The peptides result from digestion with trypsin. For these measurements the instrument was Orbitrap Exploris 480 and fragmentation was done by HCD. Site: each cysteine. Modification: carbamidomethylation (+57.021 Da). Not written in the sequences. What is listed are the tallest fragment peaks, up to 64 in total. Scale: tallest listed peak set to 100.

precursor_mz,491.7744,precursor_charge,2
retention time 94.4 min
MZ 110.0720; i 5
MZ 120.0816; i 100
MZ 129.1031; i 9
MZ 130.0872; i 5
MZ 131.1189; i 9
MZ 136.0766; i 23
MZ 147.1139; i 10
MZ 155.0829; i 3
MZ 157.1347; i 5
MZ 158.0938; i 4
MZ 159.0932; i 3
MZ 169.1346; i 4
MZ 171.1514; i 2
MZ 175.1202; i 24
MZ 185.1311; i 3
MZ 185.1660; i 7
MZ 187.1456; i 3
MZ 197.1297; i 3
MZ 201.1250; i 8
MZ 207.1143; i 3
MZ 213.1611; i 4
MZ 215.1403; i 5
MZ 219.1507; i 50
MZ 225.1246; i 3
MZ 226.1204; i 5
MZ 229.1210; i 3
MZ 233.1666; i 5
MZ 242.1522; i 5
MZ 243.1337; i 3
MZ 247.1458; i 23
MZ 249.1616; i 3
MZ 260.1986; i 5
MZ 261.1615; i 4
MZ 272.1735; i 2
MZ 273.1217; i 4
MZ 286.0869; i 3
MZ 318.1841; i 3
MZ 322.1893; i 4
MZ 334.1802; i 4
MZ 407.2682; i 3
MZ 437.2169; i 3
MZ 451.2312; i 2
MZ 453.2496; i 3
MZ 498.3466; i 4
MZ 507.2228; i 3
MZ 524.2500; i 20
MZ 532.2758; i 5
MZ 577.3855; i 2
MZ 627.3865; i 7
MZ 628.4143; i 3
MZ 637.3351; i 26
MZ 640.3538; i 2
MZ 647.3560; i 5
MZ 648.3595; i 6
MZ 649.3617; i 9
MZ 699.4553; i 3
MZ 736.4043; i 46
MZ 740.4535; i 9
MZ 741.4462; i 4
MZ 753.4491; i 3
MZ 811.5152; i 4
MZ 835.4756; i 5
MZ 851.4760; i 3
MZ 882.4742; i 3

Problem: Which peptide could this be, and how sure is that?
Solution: FVVLSFDR
Certainty: near certain

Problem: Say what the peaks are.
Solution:
| m/z | ion |
|---|---|
| 120.08 | Imm-F |
| 158.09 | y1-NH3 |
| 175.12 | y1 |
| 185.17 | internal-VL-CO |
| 201.13 | internal-LS |
| 213.16 | internal-VL |
| 219.15 | a2 |
| 247.15 | b2 |
| 273.12 | y2-NH3 |
| 437.22 | y3 |
| 507.22 | y4-NH3 |
| 524.25 | y4 |
| 637.34 | y5 |
| 736.40 | y6 |
| 835.48 | y7 |

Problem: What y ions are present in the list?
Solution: y1, y3, y4, y5, y6 and y7.

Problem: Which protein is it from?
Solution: C2 domain-containing protein (A0A8R2AJP2), residues 251 to 258.

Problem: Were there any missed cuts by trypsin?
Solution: No missed sites.